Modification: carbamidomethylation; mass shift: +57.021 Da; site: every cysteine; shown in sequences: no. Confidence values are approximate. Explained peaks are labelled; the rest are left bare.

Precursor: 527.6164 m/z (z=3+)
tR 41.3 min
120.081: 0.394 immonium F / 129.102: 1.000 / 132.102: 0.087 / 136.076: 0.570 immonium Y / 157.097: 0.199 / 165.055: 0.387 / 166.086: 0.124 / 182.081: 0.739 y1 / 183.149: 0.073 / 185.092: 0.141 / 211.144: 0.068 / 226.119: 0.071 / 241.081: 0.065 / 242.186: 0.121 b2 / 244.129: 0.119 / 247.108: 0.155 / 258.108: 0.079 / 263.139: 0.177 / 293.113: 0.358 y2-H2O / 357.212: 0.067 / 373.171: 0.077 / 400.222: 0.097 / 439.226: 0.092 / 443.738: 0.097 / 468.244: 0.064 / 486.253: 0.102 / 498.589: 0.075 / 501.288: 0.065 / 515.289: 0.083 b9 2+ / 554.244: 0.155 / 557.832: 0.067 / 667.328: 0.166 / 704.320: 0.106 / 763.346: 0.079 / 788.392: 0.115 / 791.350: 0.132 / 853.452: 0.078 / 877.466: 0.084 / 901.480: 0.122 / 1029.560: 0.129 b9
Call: KLPKQTADFLQEY (strong)
PTMs: none
Matched intensity: 34%
Cleavages seen: 3 of 12
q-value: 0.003
Protein: A-kinase anchor protein 8-like (AKAP8L, Q9ULX6)
Position in protein: 423-435
Taxon: Homo sapiens
Observed mass: 1579.827 Da
Specificity: one end was not made by the enzyme

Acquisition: The specimen is from Homo sapiens. Recorded for this sample: strain: HEK 293T; extract: chymotrypsin digest. The peptides come from proteins digested with chymotrypsin. Mass spectrometer Q Exactive, fragmentation HCD.